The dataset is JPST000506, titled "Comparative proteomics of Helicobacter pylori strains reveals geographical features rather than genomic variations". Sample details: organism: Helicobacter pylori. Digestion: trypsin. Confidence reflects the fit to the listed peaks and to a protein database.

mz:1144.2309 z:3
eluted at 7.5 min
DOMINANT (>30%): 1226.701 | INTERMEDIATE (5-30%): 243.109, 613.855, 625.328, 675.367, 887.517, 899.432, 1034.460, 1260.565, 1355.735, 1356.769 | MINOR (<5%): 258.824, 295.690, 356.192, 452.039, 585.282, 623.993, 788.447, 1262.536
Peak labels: 675.37 (y6) | 788.45 (y7 +I) | 887.52 (y8 +V) | 1226.70 (y11 +PLE) | 613.86 (y11++) | 1355.74 (y12 +E) | 243.11 (b2 +NQ) | 356.19 (b3 +L) | 625.33 (b6-H2O)
Best hit: NQLTSVGDEGGFAPNFNNNVEPLEVISQAIEK (0.60)
Precursor neutral mass: 3429.671 Da